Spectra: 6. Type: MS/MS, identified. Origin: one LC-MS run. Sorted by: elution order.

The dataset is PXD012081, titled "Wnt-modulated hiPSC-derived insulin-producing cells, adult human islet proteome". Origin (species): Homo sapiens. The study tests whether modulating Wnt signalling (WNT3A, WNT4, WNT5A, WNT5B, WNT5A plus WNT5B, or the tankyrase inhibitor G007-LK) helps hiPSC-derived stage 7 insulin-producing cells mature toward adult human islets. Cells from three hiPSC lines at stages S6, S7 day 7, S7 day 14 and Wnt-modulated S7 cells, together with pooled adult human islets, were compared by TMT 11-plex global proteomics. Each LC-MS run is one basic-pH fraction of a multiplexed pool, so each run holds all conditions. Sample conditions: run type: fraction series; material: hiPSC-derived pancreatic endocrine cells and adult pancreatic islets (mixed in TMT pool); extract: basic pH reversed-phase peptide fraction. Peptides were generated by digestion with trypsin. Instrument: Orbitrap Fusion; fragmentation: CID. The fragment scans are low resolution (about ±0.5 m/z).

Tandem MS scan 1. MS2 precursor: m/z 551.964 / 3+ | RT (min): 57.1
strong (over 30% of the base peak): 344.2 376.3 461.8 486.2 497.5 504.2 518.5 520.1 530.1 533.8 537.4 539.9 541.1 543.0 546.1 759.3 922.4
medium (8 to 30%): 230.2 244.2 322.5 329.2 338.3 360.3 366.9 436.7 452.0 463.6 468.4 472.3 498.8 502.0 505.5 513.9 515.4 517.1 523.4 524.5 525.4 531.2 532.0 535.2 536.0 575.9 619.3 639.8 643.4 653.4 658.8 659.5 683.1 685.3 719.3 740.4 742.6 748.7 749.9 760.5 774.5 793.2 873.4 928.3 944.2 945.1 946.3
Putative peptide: (tmt)-SM(ox)ESIEIDQK(tmt) (good, 90%)
Modifications: a TMT 6/10/11-plex tag on the N-terminus, oxidation on M2 and a TMT 6/10/11-plex tag on K10
Molecular formula: C64[13C]8H122N14[15N]2O25S
Intensity explained: 20%
Bond coverage: 5 of 9
Peak identities: y1 +K(tmt) 376.3, y2 +Q 504.2, y3 +D 619.3, b5 793.2, b6 +E 922.4, b6^2+ 461.8, b7^2+ +I 518.5, b8^2+ +D 575.9, b9^2+ +Q 639.8, y2-H2O 486.2, precursor-H2O^3+ 546.1

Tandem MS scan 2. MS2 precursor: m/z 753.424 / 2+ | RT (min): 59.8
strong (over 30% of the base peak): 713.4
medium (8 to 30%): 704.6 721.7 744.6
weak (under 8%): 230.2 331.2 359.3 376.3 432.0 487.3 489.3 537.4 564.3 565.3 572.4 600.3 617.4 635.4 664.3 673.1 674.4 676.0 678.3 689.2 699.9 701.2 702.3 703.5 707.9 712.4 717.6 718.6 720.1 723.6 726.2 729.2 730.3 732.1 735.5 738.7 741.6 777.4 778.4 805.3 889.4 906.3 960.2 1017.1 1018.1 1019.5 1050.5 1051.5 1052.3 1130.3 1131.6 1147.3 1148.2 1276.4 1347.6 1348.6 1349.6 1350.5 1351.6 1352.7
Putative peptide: (tmt)-EQLEC(cam)QLK(tmt) (firm, 99%)
Modifications: a TMT 6/10/11-plex tag on the N-terminus, carbamidomethylation on C5 and a TMT 6/10/11-plex tag on K8
Molecular formula: C59[13C]8H114N14[15N]2O20S
Intensity explained: 16%
Bond coverage: 5 of 7
Peak identities: y1 +K(tmt) 376.3, y2 +L 489.3, y4 +C(cam)Q 777.4, y5 +E 906.3, y6 +L 1019.5, b2 +(tmt)-EQ 487.3, b4 +LE 729.2, b4-NH3 712.4, precursor-H2O^2+ 744.6, b4 13C 730.3, y4 13C 778.4

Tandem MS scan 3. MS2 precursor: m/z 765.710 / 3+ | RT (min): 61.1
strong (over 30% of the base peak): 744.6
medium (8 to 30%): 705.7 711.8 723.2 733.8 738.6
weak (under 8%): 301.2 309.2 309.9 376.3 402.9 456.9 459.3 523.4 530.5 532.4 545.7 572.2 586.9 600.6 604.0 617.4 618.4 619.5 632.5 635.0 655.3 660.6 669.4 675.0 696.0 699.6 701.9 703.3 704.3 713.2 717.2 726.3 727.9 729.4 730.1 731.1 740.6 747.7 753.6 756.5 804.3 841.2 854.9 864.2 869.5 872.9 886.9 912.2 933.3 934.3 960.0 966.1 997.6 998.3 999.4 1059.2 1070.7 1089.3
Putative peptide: (tmt)-APQEADAFM(ox)GVESGHM(ox)K(tmt) (good, 90%)
Modifications: a TMT 6/10/11-plex tag on the N-terminus, oxidation on M9, oxidation on M16 and a TMT 6/10/11-plex tag on K17
Molecular formula: C92[13C]8H157N23[15N]2O32S2
Intensity explained: 9%
Bond coverage: 7 of 16
Peak identities: y4 717.2, y5 +S 804.3, y6 +E 933.3, y11^2+ 727.9, b6 841.2, b7 +A 912.2, b8 +F 1059.2, b15^2+ 886.9, y6 13C 934.3

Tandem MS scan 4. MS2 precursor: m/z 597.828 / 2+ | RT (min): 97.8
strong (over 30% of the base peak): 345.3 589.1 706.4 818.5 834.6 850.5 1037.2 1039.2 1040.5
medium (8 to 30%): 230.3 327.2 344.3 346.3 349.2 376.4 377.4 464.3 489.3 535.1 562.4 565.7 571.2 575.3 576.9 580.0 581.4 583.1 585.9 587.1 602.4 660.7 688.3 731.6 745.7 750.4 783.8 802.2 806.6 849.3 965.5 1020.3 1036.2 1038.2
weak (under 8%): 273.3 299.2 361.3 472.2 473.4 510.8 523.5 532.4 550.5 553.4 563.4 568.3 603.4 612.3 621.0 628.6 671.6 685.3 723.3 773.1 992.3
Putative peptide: (tmt)-FSELQWR (firm, 99%)
Modifications: a TMT 6/10/11-plex tag on the N-terminus
Molecular formula: C53[13C]4H84N13[15N]O14
Intensity explained: 32%
Bond coverage: 5 of 6
Peak identities: y2 +WR 361.3, y3 +Q 489.3, y4 +L 602.4, y6 +SE 818.5, b1 +(tmt)-F 377.4, b2 +S 464.3, b4 +EL 706.4, b5 +Q 834.6, y3-NH3 472.2, b3-H2O 575.3, a1 349.2, precursor-H2O^2+ 589.1, y4 13C 603.4

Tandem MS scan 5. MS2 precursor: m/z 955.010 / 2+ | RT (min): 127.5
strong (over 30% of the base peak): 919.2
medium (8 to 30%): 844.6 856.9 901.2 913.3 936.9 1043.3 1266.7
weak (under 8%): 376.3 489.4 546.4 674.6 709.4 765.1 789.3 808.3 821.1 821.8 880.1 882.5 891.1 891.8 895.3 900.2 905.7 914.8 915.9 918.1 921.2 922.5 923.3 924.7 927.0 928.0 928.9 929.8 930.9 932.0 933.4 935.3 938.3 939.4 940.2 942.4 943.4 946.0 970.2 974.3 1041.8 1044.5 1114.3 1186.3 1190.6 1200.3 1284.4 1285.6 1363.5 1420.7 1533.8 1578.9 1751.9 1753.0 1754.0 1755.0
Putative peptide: (tmt)-TSASFSENFYGLK(tmt) (firm, 99%)
Modifications: a TMT 6/10/11-plex tag on the N-terminus and a TMT 6/10/11-plex tag on K13
Molecular formula: C82[13C]8H135N17[15N]2O26
Intensity explained: 8%
Bond coverage: 6 of 12
Peak identities: y1 +K(tmt) 376.3, y2 +L 489.4, y3 +G 546.4, y4 +Y 709.4, y12 1578.9, b7 939.4, b10 +NFY 1363.5, b12 +GL 1533.8

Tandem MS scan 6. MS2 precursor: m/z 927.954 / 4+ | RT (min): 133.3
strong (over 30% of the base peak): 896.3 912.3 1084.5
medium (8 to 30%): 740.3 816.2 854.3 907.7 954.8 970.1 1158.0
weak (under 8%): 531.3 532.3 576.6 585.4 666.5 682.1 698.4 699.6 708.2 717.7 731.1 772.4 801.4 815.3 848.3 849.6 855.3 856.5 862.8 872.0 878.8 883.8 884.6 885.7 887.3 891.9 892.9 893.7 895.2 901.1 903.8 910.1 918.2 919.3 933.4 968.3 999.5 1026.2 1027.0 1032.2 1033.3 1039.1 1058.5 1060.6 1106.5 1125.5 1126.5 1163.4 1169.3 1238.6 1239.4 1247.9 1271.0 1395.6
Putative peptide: (tmt)-DADSTEFRPNAPVPLVIDM(ox)PEHNPGNLGGTM(ox)R (good, 90%)
Modifications: a TMT 6/10/11-plex tag on the N-terminus, oxidation on M19 and oxidation on M31
Molecular formula: C155[13C]4H251N44[15N]O53S2
Intensity explained: 23%
Bond coverage: 6 of 31
Peak identities: y9 918.2, y13^2+ 698.4, y26^3+ 954.8, b3 +(tmt)-DAD 531.3, b6 +STE 848.3, b16^2+ 970.1, b18^2+ +ID 1084.5, b19^2+ +M(ox) 1158.0, b3 13C 532.3, y9 13C 919.3